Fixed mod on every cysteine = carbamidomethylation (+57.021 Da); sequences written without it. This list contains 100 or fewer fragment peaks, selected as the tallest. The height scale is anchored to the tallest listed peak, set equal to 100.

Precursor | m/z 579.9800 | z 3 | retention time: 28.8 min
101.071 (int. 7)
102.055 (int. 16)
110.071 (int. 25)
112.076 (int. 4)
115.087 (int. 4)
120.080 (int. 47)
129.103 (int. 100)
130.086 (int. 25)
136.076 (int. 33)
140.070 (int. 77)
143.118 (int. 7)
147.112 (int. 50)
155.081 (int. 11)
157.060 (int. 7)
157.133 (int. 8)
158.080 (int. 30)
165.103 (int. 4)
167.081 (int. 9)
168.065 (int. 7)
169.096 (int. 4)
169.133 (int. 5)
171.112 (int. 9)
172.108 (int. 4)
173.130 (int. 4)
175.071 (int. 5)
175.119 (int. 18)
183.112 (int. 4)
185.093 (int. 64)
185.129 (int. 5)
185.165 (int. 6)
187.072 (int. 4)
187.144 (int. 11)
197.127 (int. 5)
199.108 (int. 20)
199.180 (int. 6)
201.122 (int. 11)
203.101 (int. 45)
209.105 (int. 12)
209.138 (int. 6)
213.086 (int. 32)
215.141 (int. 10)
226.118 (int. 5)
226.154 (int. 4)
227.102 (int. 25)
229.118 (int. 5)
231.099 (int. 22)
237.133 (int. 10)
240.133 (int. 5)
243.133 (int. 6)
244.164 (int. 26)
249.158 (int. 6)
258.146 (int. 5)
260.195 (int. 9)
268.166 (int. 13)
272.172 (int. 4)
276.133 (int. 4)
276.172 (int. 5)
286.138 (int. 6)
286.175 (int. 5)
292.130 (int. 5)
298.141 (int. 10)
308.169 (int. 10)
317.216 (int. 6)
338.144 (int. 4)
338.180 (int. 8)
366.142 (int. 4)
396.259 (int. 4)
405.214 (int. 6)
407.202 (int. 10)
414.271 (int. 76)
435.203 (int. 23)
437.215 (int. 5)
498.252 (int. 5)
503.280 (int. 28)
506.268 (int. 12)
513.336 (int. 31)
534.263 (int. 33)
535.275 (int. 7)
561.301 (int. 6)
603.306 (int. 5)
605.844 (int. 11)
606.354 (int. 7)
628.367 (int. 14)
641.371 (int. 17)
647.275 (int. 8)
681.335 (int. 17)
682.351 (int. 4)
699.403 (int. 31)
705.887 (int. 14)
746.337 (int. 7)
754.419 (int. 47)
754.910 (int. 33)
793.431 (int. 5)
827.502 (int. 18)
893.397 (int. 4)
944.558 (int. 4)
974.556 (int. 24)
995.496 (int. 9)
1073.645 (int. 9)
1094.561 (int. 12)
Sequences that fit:
#1 ETPEAHVFKADVPGLK (confidence 99%)
Mods: none | Formula: C79H124N20O24 | Calculated monoisotopic mass: 1736.9097 Da | Error: +4.8 ppm | Matched intensity: 54% | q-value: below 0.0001 | Neutral mass: 1736.918 Da | Order not shown by the fragments: E1-T2
What each peak is:
147.112: y1
260.195: y2
317.216: y3
414.271: y4
513.336: y5
628.367: y6
699.403: y7
827.502: y8
974.556: y9
1073.645: y10
605.844: y11^2
641.371: y12^2
705.887: y13^2
754.419: y14^2
503.280: y14^3
231.099: b2
129.103: y1-H2O
130.086: y1-NH3
396.259: y4-H2O
213.086: b2-H2O
647.275: b6-H2O
746.337: b7-H2O
102.055: a1
203.101: a2
268.166: internal-PGL
286.138: internal-ADV
298.141: internal-PEA
308.169: internal-AHV
338.144: internal-EAH
437.215: internal-EAHV
534.263: internal-PEAHV
681.335: internal-PEAHVF
110.071: immonium H
120.080: immonium F

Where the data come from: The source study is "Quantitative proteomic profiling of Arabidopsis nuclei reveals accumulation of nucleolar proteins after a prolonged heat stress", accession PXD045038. Sample organism: Arabidopsis thaliana. Recorded for this sample: strain: Col-0; material: seedling nuclei; time: 15-day-old seedlings; medium: MS medium with 1% sucrose; extract: nuclear protein extract. Proteolysis: trypsin. Recorded on Q Exactive Plus.